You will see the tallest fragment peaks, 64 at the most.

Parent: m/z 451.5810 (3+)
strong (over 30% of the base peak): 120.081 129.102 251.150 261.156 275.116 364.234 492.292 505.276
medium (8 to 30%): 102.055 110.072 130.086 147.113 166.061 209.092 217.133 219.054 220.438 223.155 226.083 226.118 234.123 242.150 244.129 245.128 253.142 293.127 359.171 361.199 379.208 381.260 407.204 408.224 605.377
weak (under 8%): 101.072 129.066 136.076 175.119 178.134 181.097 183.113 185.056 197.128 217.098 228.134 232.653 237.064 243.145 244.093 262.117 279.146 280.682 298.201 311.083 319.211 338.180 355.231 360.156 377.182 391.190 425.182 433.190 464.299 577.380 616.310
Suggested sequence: IHIQLNEPFNK
ID confidence: 99%
Mods: none; Bonds covered: 8 of 10; Taxon: Plasmodium falciparum; Precursor neutral mass: 1351.721 Da; Residues whose order the peaks leave open: I1-H2, N6-E7
Peak assignments:
ion	m/z
y1	147.113
y2	261.156
y3	408.224
y4	505.276
y4++	253.142
b2	251.150
b3	364.234
b4	492.292
b5	605.377
y1-H2O	129.102
y1-NH3	130.086
y2-H2O	243.145
y2-NH3	244.129
y5-H2O	616.310
a2	223.155
a4	464.299
a5	577.380
int PF-CO	217.133
int NE-H2O	226.083
int LN	228.134
int FN-CO	234.123
int IQ	242.150
int NE	244.093
int PF	245.128
int FN	262.117
int IQL	355.231
int PFN	359.171
int HIQ	379.208
immonium Q	101.072
immonium E	102.055
immonium H	110.072
immonium F	120.081

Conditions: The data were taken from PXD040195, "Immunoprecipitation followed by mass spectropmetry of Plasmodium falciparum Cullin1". Sampled organism(s): Plasmodium falciparum 3D7. Sample conditions: material: parasite lysate (asexual erythrocytic stages); genotype: PfCullin-1 GFP knock-in; treatment: GFP-Trap immunoprecipitation; time: asynchronous culture; medium: RPMI 1640-albumax with human erythrocytes; extract: GFP-Trap eluate, in-gel tryptic digest. The peptides come from proteins digested with trypsin. Setup: Q Exactive HF, HCD.